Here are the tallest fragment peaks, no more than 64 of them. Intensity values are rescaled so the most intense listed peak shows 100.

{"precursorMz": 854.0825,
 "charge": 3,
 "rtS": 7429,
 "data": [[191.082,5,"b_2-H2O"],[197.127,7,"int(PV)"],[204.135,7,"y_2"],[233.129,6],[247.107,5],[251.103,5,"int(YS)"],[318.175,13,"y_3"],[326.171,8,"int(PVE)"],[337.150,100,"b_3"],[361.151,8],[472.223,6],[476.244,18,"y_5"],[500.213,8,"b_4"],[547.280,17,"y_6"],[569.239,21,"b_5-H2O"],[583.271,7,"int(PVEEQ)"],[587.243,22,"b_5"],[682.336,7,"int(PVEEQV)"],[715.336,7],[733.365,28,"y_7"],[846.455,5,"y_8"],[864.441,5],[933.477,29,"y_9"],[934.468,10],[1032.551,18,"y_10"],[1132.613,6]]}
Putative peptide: (-17.03)-QPQYSPYPVEEQVVSIWAGTNGK (confidence 99%)
Elemental formula: C117H170N28O37
Mass error: -1.0 ppm
Explained intensity: 86%
Backbone bonds with an ion: 11 of 22
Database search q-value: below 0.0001
Order not shown by the fragments: Q1-Q3, P6-V13, G19-T20, G22-K23

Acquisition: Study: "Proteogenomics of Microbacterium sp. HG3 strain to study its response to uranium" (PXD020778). The origin of the sample is Microbacterium sp. Sample details: strain: HG3. enzyme=trypsin. Acquisition was done on Q Exactive HF.